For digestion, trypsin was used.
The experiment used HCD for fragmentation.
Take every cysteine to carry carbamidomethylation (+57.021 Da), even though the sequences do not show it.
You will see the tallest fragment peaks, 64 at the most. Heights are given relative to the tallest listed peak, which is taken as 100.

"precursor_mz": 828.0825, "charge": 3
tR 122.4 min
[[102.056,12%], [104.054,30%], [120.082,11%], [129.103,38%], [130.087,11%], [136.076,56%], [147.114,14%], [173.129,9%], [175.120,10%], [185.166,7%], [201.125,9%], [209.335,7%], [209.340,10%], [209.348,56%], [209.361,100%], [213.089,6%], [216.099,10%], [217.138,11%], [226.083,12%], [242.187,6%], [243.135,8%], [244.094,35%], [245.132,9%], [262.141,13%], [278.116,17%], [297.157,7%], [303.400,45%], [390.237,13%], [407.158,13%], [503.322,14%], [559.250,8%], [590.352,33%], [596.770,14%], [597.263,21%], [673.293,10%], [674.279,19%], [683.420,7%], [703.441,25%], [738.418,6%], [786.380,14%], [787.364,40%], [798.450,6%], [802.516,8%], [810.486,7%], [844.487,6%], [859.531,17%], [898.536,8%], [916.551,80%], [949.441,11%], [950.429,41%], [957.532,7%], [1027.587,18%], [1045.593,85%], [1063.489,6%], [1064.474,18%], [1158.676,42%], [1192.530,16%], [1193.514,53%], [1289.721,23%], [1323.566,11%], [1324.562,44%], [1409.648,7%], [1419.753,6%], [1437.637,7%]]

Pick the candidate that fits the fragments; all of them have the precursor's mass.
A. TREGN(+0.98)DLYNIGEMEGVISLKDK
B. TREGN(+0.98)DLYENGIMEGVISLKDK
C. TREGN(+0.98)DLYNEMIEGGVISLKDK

Answer: C

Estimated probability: 95%
Explained peaks:
mz,ion
147.114,y1
262.141,y2
390.237,y3
503.322,y4
590.352,y5
703.441,y6
802.516,y7
859.531,y8
916.551,y9
1045.593,y10
1158.676,y11
1289.721,y12
559.250,b5
674.279,b6
787.364,b7
950.429,b8
1064.474,b9
1193.514,b10
597.263,b10++
1324.562,b11
1437.637,b12
129.103,y1-H2O
130.087,y1-NH3
898.536,y9-H2O
1027.587,y10-H2O
1409.648,a12
173.129,internal IS-CO
201.125,internal IS
216.099,internal NE-CO
217.138,internal MI-CO
226.083,internal NE-H2O
242.187,internal LK
243.135,internal IE
244.094,internal NE
245.132,internal MI
278.116,internal YN
407.158,internal YNE
102.056,Imm-E
104.054,Imm-M
136.076,Imm-Y